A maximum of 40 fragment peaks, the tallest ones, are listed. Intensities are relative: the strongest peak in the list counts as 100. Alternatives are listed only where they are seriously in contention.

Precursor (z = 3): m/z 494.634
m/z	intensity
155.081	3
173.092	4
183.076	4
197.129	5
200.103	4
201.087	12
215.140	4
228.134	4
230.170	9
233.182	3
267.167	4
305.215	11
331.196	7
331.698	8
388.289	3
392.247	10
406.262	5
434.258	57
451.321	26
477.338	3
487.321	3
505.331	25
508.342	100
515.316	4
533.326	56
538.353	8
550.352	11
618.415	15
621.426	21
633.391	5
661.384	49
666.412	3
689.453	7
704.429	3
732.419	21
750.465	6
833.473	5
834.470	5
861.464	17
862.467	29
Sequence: (+304.21)-EVQAEIGK(+304.21)
Match probability: 0.99
Alternatives: none found
Mods: a TMTpro tag on the N-terminus and a TMTpro tag on K8
Elemental formula: C53[13C]14H114N12[15N]4O20
Calculated mass: 1480.8746 Da
Matched intensity: 76%
Bond coverage: 7 of 7
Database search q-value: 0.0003
Organism: Homo sapiens
Residues whose order the peaks leave open: none
Assigned peaks: 508.342 y2, 434.258 b1, 533.326 b2, 661.384 b3, 451.321 y1, 505.331 a2, 732.419 b4, 621.426 y3, 861.464 b5, 201.087 AE internal, 305.215 cleaved tag, 750.465 y4, 834.470 a5 isotope, 833.473 a5, 406.262 a1, 633.391 a3, 200.103 QA internal, 183.076 AE-H2O internal, 515.316 b2-H2O, 173.092 AE-CO internal, 228.134 VQ internal, 704.429 a4

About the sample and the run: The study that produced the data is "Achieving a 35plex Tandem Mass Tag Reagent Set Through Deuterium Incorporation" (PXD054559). Species of origin: Homo sapiens. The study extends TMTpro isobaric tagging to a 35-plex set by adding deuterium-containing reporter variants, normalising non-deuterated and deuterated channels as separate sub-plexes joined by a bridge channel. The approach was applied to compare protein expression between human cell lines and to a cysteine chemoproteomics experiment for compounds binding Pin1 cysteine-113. Protein digestion was performed with trypsin. MS/MS fragmentation: HCD.